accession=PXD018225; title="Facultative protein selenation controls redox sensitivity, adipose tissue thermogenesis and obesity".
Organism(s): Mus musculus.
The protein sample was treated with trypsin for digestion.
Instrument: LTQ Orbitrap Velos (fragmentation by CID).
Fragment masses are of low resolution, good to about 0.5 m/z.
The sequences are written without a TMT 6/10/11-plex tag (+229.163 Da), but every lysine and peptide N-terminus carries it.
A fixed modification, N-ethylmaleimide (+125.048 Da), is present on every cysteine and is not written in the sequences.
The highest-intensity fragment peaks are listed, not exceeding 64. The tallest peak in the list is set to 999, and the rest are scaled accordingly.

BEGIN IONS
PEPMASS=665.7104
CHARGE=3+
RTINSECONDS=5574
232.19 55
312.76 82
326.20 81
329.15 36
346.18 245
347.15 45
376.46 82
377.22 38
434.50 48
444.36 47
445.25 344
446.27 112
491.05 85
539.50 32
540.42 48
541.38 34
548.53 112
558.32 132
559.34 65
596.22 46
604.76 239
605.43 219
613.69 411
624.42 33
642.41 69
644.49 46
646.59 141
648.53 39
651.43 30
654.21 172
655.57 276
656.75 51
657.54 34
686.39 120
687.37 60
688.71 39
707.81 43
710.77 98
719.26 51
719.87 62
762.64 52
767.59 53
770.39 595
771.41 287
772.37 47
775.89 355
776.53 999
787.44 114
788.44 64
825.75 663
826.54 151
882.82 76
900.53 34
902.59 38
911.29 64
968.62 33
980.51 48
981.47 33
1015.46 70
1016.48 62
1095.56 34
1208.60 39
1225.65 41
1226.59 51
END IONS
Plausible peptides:
1) VDPTQPIDLTQLVNGR | 0.99
Theoretical neutral mass: 1994.0999 Da
Bonds covered: 11 of 15
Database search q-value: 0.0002
Matched peaks: 232.19 y2, 346.18 y3, 445.25 y4, 558.32 y5, 686.39 y6, 787.44 y7, 900.53 y8, 1015.46 y9, 1225.65 y11, 613.69 y11(2+), 776.53 y14(2+), 444.36 b2, 642.41 b4, 770.39 b5, 980.51 b7, 491.05 b7(2+), 1095.56 b8, 548.53 b8(2+), 1208.60 b9, 655.57 b10(2+), 775.89 b12(2+), 825.75 b13(2+), 624.42 b4-H2O, 646.59 b10-H2O(2+), 446.27 y4 13C, 559.34 y5 13C, 687.37 y6 13C, 771.41 b5 13C, 788.44 y7 13C, 981.47 b7 13C